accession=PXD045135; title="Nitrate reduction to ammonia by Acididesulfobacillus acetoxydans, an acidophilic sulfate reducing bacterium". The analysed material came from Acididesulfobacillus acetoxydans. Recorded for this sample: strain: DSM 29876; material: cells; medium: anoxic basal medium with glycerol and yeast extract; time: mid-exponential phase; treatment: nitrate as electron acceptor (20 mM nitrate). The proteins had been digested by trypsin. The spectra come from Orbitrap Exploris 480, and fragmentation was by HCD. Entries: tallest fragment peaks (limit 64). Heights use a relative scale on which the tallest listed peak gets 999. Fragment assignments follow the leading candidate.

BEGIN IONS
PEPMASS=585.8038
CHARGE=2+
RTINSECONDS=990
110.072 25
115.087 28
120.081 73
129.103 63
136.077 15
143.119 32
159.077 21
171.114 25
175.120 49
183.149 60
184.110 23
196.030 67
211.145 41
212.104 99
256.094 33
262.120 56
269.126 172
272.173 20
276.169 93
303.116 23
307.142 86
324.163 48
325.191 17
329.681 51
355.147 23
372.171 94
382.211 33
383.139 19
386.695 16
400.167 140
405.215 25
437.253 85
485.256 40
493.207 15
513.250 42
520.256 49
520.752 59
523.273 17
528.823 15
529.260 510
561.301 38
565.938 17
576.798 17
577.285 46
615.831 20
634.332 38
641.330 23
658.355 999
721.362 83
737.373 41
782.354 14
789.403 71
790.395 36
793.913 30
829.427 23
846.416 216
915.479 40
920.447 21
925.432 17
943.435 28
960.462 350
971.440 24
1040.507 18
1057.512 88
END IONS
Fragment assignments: 175.120 is y1 +R, 276.169 is y2 +T, 405.215 is y3 +E, 561.301 is y5 +GV, 658.355 is y6 +P, 329.681 is y6(2+), 789.403 is y7 +M, 846.416 is y8 +G, 960.462 is y9 +N, 1057.512 is y10 +P, 529.260 is y10(2+), 211.145 is b2 +IP, 325.191 is b3 +N, 382.211 is b4 +G, 513.250 is b5 +M, 641.330 is y6-17, 943.435 is y9-17, 520.256 is y10-18(2+), 520.752 is y10-17(2+), 183.149 is a2, 485.256 is a5, 576.798 is p-18(2+), 577.285 is p-17(2+), 184.110 is internal-PN-28, 212.104 is internal-PN, 269.126 is internal-PNG, 303.116 is internal-NGM, 400.167 is internal-PNGM
ID: IPNGMPGVETR
Confidence: firm, 99%
Other candidates: none
Elemental formula: C49H83N15O16S | Theoretical neutral mass: 1169.5863 Da | Share of listed intensity explained: 72% | From protein: Amidohydrolase family (DEACI_0287, A0A8S0Y4I6) | Species: Acididesulfobacillus acetoxydans